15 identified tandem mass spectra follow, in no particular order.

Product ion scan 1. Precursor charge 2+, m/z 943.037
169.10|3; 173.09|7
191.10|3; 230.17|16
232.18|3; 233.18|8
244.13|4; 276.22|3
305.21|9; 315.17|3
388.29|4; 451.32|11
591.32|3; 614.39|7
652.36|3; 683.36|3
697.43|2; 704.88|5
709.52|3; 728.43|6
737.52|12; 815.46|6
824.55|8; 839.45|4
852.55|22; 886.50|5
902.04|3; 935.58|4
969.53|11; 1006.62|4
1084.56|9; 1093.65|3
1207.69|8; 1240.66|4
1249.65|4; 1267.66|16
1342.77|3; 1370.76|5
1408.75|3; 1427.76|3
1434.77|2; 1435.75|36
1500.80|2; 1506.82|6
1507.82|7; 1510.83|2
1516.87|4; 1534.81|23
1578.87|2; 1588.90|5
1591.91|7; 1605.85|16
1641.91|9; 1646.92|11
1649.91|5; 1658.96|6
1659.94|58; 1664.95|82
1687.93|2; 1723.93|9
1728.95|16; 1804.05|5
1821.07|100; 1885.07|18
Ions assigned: 451.32: y1 | 614.39: y2 | 728.43: y3 | 815.46: y4 | 886.50: y5 | 737.52: b1 | 852.55: b2 | 1434.77: b7 | 969.53: y6-64 | 1084.56: y7-64 | 935.58: b3-64 | 1006.62: b4-64 | 1093.65: b5-64 | 1207.69: b6-64 | 1370.76: b7-64 | 709.52: a1 | 824.55: a2 | 1885.07: parent | 305.21: whole tag
Candidate: (tmtpro)-K(tmtpro)DM(ox)ASNYK(tmtpro) [fairly confident]
Share of listed intensity explained: 22%
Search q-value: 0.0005
Precursor neutral mass: 1884.059 Da

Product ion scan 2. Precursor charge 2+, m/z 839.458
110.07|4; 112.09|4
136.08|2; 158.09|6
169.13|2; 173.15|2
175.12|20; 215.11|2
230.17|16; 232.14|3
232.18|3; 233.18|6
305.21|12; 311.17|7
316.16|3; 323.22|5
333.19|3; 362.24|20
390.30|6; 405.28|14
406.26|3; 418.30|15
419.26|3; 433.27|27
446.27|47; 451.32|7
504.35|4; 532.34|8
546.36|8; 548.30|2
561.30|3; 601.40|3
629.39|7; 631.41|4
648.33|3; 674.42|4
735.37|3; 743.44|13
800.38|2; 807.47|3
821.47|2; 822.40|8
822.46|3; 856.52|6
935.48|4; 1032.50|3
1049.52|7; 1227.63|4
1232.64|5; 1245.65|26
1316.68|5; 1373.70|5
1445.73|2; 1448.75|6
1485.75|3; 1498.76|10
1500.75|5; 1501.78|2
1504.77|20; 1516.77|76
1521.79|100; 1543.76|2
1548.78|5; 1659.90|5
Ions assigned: 175.12: y1 | 232.14: y2 | 333.19: y3 | 446.27: y4 | 561.30: y5 | 648.33: y6 | 735.37: y7 | 822.40: y8 | 935.48: y9 | 1049.52: y10 | 1245.65: y12 | 1316.68: y13 | 362.24: b1 | 433.27: b2 | 629.39: b4 | 743.44: b5 | 856.52: b6 | 1232.64: b10 | 158.09: y1-17 | 215.11: y2-17 | 316.16: y3-17 | 1032.50: y10-17 | 1227.63: y12-18 | 405.28: a2 | 601.40: a4 | 311.17: int PVN | 112.09: immonium R-17 | 305.21: whole tag
Candidate: (tmtpro)-GAPVNISSSDLTGR [confident]
Share of listed intensity explained: 43%
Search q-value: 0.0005
Precursor neutral mass: 1676.901 Da

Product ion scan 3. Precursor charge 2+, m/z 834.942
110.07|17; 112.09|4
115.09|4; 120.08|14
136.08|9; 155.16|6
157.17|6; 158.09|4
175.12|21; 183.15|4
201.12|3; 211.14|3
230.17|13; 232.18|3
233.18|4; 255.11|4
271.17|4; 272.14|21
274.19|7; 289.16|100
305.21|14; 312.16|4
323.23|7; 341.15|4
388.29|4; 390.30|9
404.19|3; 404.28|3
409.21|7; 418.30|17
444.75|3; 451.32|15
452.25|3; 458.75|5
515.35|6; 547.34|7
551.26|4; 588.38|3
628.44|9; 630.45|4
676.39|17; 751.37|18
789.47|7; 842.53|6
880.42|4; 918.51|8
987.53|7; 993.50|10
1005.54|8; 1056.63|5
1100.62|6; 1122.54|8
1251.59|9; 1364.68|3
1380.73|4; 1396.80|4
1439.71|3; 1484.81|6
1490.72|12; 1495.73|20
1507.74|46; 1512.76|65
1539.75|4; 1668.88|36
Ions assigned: 175.12: y1 | 289.16: y2 | 404.19: y3 | 551.26: y4 | 751.37: y6 | 880.42: y7 | 993.50: y8 | 1122.54: y9 | 1251.59: y10 | 418.30: b1 | 547.34: b2 | 676.39: b3 | 789.47: b4 | 918.51: b5 | 1005.54: b6 | 1380.73: b9 | 158.09: y1-17 | 272.14: y2-17 | 987.53: b6-18 | 1100.62: b7-18 | 390.30: a1 | 1668.88: parent | 201.12: int SL | 112.09: immonium R-17 | 120.08: immonium F | 305.21: whole tag
Candidate: (tmtpro)-LEEIESLFDNR [confident]
Share of listed intensity explained: 52%
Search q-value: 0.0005
Precursor neutral mass: 1667.869 Da

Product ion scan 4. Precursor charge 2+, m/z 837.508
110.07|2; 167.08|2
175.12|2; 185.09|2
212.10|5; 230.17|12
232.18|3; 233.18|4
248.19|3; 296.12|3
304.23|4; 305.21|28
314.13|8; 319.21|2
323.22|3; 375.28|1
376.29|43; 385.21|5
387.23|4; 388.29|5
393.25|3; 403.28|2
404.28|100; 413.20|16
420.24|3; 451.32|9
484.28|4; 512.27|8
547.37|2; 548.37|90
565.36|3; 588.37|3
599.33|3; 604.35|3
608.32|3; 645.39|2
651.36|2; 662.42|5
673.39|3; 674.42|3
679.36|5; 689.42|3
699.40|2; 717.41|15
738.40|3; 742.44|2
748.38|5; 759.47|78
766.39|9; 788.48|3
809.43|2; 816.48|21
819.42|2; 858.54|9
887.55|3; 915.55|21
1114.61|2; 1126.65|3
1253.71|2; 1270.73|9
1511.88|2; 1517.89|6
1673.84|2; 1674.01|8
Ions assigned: 451.32: y1 | 548.37: y2 | 662.42: y3 | 759.47: y4 | 858.54: y5 | 1270.73: y9 | 404.28: b1 | 588.37: b3 | 717.41: b4 | 816.48: b5 | 915.55: b6 | 1126.65: b8 | 645.39: y3-17 | 742.44: y4-17 | 1253.71: y9-17 | 699.40: b4-18 | 376.29: a1 | 689.42: a4 | 788.48: a5 | 887.55: a6 | 1674.01: parent | 167.08: int PS-18 | 185.09: int PS | 212.10: int PN | 296.12: int PSE-18 | 314.13: int PSE | 413.20: int PSEV | 512.27: int PSEVV | 305.21: whole tag
Candidate: (tmtpro)-VPSEVVPNPK(tmtpro) [confident]
Share of listed intensity explained: 81%
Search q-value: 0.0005
Precursor neutral mass: 1673.001 Da

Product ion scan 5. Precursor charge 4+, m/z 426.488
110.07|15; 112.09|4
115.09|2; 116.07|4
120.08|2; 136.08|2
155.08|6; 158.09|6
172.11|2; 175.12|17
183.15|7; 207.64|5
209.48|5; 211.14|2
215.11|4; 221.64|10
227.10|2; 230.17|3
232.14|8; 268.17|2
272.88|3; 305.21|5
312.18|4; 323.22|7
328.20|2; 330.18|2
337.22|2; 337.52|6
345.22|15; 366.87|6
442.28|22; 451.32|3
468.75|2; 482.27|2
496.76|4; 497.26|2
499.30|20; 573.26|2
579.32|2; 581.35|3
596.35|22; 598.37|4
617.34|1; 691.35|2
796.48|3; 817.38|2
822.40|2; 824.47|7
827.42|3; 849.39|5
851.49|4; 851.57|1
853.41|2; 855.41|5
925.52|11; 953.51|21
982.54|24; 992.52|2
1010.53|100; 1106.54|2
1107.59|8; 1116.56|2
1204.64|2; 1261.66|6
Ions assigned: 175.12: y1 | 232.14: y2 | 345.22: y3 | 499.30: y5 | 596.35: y6 | 442.28: b1 | 221.64: b1^2 | 598.37: b2 | 824.47: b4 | 953.51: b5 | 1010.53: b6 | 337.52: b6^3 | 1107.59: b7 | 1204.64: b8 | 1261.66: b9 | 158.09: y1-17 | 215.11: y2-17 | 328.20: y3-17 | 482.27: y5-17 | 579.32: y6-17 | 581.35: b2-17 | 468.75: b5-17^2 | 992.52: b6-18 | 496.76: b6-18^2 | 497.26: b6-17^2 | 796.48: a4 | 925.52: a5 | 982.54: a6 | 155.08: int GP | 183.15: int PL-28 | 211.14: int PL | 227.10: int PE | 268.17: int GPL | 110.07: immonium H | 112.09: immonium R-17 | 305.21: whole tag
Candidate: (tmtpro)-HRPEEGPPGPLGR [confident]
Share of listed intensity explained: 82%
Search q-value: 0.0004
Precursor neutral mass: 1701.923 Da

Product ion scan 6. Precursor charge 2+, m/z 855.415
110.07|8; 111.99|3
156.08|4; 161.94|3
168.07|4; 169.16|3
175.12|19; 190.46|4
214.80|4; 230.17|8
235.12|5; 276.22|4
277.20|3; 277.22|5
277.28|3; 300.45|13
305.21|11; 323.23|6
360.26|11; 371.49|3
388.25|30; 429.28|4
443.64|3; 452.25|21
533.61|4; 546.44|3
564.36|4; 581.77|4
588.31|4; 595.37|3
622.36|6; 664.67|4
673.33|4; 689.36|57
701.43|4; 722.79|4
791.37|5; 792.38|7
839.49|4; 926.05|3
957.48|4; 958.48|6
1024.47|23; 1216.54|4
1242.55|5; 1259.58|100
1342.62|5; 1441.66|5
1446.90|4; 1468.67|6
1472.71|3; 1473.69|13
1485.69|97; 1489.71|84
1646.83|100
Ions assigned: 175.12: y1 | 588.31: y5 | 689.36: y6 | 1024.47: y9 | 452.25: b1 | 622.36: b3-64 | 957.48: b6-64 | 110.07: immonium H | 305.21: whole tag
Candidate: (tmtpro)-M(ox)PHGYDTQVGER [fairly confident]
Share of listed intensity explained: 20%
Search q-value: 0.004
Precursor neutral mass: 1708.815 Da

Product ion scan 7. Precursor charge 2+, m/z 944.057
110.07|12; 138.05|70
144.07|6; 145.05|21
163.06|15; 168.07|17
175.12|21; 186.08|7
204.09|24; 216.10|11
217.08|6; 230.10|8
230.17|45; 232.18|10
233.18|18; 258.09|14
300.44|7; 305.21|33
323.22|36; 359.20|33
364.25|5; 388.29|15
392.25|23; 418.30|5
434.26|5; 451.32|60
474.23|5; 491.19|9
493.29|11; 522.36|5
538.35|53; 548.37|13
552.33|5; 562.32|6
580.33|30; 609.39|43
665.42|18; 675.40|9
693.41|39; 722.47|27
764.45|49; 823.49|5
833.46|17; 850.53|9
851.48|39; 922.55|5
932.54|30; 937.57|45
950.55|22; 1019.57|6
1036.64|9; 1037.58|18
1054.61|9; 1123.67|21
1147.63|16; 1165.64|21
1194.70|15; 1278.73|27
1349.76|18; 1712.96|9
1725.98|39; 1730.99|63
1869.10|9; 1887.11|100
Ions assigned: 451.32: y1 | 538.35: y2 | 609.39: y3 | 722.47: y4 | 850.53: y5 | 937.57: y6 | 1036.64: y7 | 1123.67: y8 | 1194.70: y9 | 392.25: b1 | 493.29: b2 | 580.33: b3 | 693.41: b4 | 764.45: b5 | 851.48: b6 | 950.55: b7 | 1037.58: b8 | 1165.64: b9 | 1278.73: b10 | 1349.76: b11 | 562.32: b3-18 | 675.40: b4-18 | 833.46: b6-18 | 932.54: b7-18 | 1019.57: b8-18 | 1147.63: b9-18 | 364.25: a1 | 552.33: a3 | 665.42: a4 | 823.49: a6 | 922.55: a7 | 1887.11: parent | 216.10: int SQ | 305.21: whole tag
Candidate: (tmtpro)-STSLASVSQLASK(tmtpro) [confident]
Share of listed intensity explained: 60%
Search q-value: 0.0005
Precursor neutral mass: 1886.099 Da

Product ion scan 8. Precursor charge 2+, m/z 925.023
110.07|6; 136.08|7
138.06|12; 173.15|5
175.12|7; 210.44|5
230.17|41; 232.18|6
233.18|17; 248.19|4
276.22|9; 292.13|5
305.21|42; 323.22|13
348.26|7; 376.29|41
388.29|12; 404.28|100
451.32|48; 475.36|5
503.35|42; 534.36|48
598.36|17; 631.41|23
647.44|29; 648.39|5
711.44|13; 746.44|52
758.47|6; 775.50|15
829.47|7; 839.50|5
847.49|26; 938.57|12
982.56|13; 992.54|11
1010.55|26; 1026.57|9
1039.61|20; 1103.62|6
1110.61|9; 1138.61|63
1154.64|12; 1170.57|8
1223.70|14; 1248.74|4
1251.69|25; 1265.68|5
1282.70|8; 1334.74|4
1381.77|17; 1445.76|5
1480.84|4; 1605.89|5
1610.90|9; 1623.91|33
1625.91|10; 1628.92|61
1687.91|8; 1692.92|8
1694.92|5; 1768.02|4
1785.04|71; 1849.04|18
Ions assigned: 451.32: y1 | 598.36: y2 | 711.44: y3 | 839.50: y4 | 1103.62: y6 | 1445.76: y9 | 404.28: b1 | 503.35: b2 | 631.41: b3 | 746.44: b4 | 847.49: b5 | 1010.55: b6 | 1138.61: b7 | 1251.69: b8 | 534.36: y2-64 | 647.44: y3-64 | 775.50: y4-64 | 938.57: y5-64 | 1039.61: y6-64 | 1154.64: y7-64 | 1282.70: y8-64 | 1381.77: y9-64 | 829.47: b5-18 | 992.54: b6-18 | 1334.74: b9-64 | 376.29: a1 | 475.36: a2 | 982.56: a6 | 1110.61: a7 | 1223.70: a8 | 1849.04: parent | 292.13: int YQ | 136.08: immonium Y | 305.21: whole tag
Candidate: (tmtpro)-VVQDTYQIM(ox)K(tmtpro) [confident]
Share of listed intensity explained: 66%
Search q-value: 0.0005
Precursor neutral mass: 1848.031 Da

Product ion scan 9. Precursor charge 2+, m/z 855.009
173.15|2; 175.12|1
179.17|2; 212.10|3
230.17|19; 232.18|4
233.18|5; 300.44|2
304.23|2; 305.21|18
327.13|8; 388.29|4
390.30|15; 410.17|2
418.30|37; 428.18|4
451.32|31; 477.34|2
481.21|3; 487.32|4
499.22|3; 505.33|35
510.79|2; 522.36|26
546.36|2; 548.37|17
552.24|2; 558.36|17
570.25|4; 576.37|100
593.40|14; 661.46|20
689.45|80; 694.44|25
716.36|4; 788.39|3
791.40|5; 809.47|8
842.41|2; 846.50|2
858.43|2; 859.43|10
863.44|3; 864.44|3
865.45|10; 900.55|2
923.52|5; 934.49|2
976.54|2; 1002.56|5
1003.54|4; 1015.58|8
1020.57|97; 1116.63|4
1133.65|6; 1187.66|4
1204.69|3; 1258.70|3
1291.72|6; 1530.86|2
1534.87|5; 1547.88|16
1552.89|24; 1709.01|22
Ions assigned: 451.32: y1 | 522.36: y2 | 593.40: y3 | 694.44: y4 | 809.47: y5 | 923.52: y6 | 1020.57: y7 | 510.79: y7^2 | 1133.65: y8 | 1204.69: y9 | 1291.72: y10 | 418.30: b1 | 505.33: b2 | 576.37: b3 | 689.45: b4 | 900.55: b6 | 1015.58: b7 | 1116.63: b8 | 1187.66: b9 | 1258.70: b10 | 1002.56: y7-18 | 1003.54: y7-17 | 487.32: b2-18 | 558.36: b3-18 | 390.30: a1 | 477.34: a2 | 548.37: a3 | 661.46: a4 | 846.50: parent-17^2 | 1709.01: parent | 212.10: int PN | 327.13: int PND | 428.18: int PNDT | 499.22: int PNDTA | 570.25: int PNDTAA | 305.21: whole tag
Candidate: (tmtpro)-LSAIPNDTAAK(tmtpro) [confident]
Share of listed intensity explained: 82%
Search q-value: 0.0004
Precursor neutral mass: 1708.003 Da

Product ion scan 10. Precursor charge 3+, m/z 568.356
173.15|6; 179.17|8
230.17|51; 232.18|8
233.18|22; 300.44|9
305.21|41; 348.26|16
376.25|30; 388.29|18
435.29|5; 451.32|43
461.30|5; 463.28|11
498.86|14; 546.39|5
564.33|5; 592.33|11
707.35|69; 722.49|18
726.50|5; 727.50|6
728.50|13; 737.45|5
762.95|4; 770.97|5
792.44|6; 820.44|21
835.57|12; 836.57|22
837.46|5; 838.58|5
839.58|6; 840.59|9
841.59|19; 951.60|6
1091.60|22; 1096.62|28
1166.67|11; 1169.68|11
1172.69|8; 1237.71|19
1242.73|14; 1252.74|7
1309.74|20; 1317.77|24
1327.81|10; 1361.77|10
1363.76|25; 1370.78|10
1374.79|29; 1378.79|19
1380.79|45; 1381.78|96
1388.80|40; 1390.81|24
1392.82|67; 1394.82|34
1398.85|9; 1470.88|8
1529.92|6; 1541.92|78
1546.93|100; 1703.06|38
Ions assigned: 451.32: y1 | 498.86: y3^2 | 1327.81: y6 | 376.25: b1 | 463.28: b2 | 592.33: b3 | 707.35: b4 | 820.44: b5 | 1252.74: b6 | 348.26: a1 | 435.29: a2 | 564.33: a3 | 792.44: a5 | 1703.06: parent | 305.21: whole tag
Candidate: (tmtpro)-ASEDLK(tmtpro)K(tmtpro) [confident]
Share of listed intensity explained: 24%
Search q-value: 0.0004
Precursor neutral mass: 1702.046 Da

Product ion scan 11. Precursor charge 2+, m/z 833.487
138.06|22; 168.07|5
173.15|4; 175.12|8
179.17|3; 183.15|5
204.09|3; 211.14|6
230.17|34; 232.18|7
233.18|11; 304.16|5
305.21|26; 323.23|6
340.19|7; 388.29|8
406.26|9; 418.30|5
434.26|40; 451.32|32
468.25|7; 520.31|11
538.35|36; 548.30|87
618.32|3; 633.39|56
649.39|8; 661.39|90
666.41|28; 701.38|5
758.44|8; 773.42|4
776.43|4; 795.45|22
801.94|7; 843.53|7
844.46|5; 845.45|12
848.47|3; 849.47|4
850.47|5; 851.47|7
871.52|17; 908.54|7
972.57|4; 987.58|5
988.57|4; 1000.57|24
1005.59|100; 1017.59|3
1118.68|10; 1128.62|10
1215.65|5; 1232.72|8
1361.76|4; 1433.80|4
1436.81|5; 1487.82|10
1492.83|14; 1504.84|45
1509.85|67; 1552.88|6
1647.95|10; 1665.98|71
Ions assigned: 451.32: y1 | 538.35: y2 | 666.41: y3 | 795.45: y4 | 908.54: y5 | 1005.59: y6 | 1118.68: y7 | 1232.72: y8 | 434.26: b1 | 548.30: b2 | 661.39: b3 | 758.44: b4 | 871.52: b5 | 1000.57: b6 | 1128.62: b7 | 1215.65: b8 | 649.39: y3-17 | 987.58: y6-18 | 988.57: y6-17 | 406.26: a1 | 520.31: a2 | 633.39: a3 | 843.53: a5 | 972.57: a6 | 1665.98: parent | 183.15: int LP-28 | 211.14: int LP | 340.19: int PLE | 468.25: int PLEQ | 305.21: whole tag
Candidate: (tmtpro)-ENLPLEQSK(tmtpro) [confident]
Share of listed intensity explained: 68%
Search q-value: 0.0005
Precursor neutral mass: 1664.959 Da

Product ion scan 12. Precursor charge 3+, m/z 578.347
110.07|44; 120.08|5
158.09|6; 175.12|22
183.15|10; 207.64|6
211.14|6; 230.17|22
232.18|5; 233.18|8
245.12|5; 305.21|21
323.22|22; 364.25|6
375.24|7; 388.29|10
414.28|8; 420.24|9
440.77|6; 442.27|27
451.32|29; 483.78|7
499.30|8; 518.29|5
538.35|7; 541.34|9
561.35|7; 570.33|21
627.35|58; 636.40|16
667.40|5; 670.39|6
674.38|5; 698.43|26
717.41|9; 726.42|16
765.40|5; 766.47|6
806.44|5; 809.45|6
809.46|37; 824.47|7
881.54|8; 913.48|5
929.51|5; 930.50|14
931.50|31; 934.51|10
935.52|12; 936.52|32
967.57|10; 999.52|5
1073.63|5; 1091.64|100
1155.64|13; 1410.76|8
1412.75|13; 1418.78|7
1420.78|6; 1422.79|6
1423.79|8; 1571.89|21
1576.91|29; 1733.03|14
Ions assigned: 451.32: y1 | 538.35: y2 | 667.40: y3 | 766.47: y4 | 420.24: b1 | 967.57: b3 | 1733.03: parent | 305.21: whole tag
Candidate: (tmtpro)-DK(tmtpro)DVESK(tmtpro) [fairly confident]
Share of listed intensity explained: 11%
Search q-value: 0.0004
Precursor neutral mass: 1732.019 Da

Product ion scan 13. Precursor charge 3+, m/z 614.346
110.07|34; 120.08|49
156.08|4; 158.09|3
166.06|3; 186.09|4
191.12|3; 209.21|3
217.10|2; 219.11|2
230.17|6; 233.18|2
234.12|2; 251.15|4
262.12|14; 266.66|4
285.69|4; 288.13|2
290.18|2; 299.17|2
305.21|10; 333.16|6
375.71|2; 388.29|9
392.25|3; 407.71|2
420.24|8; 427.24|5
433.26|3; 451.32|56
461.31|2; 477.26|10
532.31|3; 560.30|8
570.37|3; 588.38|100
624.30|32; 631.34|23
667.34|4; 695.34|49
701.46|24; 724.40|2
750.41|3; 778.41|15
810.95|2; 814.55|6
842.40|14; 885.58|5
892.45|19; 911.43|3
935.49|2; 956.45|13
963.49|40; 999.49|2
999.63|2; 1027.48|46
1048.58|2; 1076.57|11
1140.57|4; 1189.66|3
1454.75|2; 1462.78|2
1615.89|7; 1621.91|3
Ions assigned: 451.32: y1 | 588.38: y2 | 701.46: y3 | 814.55: y4 | 885.58: y5 | 999.63: y6 | 420.24: b1 | 477.26: b2 | 624.30: b3 | 695.34: b4 | 842.40: b5 | 956.45: b6 | 1027.48: b7 | 1140.57: b8 | 570.37: y2-18 | 560.30: b3-64 | 631.34: b4-64 | 778.41: b5-64 | 892.45: b6-64 | 963.49: b7-64 | 1076.57: b8-64 | 1189.66: b9-64 | 392.25: a1 | 667.34: a4 | 999.49: a7 | 158.09: int NA-28 | 186.09: int NA | 191.12: int AF-28 | 219.11: int AF | 234.12: int FN-28 | 251.15: int IH | 262.12: int FN | 299.17: int NAL | 333.16: int AFN | 110.07: immonium H | 120.08: immonium F | 305.21: whole tag
Candidate: (tmtpro)-DGM(ox)AFNALIHK(tmtpro) [confident]
Share of listed intensity explained: 88%
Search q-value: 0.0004
Precursor neutral mass: 1840.016 Da

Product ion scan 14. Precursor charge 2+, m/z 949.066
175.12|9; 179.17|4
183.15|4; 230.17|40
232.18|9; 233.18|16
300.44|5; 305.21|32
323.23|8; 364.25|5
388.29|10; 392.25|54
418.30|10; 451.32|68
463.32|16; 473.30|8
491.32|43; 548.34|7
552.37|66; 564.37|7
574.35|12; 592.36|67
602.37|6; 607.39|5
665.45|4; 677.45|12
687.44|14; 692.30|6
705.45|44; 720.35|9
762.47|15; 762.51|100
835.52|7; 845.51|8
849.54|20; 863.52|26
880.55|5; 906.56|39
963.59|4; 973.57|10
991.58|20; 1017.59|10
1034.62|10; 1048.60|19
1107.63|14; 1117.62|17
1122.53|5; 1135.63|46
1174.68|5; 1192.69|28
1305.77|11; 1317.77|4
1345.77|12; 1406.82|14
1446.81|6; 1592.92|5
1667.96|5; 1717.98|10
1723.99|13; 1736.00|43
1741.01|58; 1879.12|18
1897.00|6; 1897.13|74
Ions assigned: 451.32: y1 | 552.37: y2 | 665.45: y3 | 762.51: y4 | 849.54: y5 | 906.56: y6 | 1034.62: y7 | 1192.69: y9 | 1305.77: y10 | 1406.82: y11 | 392.25: b1 | 491.32: b2 | 592.36: b3 | 705.45: b4 | 762.47: b5 | 863.52: b6 | 991.58: b7 | 1048.60: b8 | 1135.63: b9 | 1345.77: b11 | 1446.81: b12 | 1017.59: y7-17 | 1174.68: y9-18 | 473.30: b2-18 | 574.35: b3-18 | 687.44: b4-18 | 845.51: b6-18 | 973.57: b7-18 | 1117.62: b9-18 | 364.25: a1 | 463.32: a2 | 564.37: a3 | 677.45: a4 | 835.52: a6 | 1107.63: a9 | 1317.77: a11 | 1897.13: parent | 305.21: whole tag
Candidate: (tmtpro)-SVTLGTQGSPITK(tmtpro) [confident]
Share of listed intensity explained: 75%
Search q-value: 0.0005
Precursor neutral mass: 1896.117 Da

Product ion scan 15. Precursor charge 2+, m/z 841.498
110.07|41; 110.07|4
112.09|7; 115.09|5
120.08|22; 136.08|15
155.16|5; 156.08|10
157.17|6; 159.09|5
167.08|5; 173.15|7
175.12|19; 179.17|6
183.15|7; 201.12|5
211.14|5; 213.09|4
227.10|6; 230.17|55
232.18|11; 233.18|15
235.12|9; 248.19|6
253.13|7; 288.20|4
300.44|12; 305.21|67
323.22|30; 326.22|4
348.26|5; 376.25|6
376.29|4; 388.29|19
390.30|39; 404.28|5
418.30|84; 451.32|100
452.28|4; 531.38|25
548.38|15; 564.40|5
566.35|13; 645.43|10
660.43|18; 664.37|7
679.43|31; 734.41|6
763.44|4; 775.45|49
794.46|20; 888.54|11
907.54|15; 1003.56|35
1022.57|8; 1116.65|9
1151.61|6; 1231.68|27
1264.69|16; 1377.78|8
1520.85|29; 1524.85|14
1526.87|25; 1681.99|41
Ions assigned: 451.32: y1 | 566.35: y2 | 679.43: y3 | 794.46: y4 | 907.54: y5 | 1022.57: y6 | 1151.61: y7 | 1264.69: y8 | 418.30: b1 | 531.38: b2 | 660.43: b3 | 775.45: b4 | 888.54: b5 | 1003.56: b6 | 1116.65: b7 | 1231.68: b8 | 390.30: a1 | 1681.99: parent | 305.21: whole tag
Candidate: (tmtpro)-ILEDLDLDK(tmtpro) [confident]
Share of listed intensity explained: 55%
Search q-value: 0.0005
Precursor neutral mass: 1680.981 Da

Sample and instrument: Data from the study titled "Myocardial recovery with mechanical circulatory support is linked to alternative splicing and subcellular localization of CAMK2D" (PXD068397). The material is from Homo sapiens. Cleavage enzyme: trypsin. The mass spectrometer used for acquisition was Q Exactive HF-X. Fragment peaks have been charge-reduced to 1+ wherever their charge could be determined.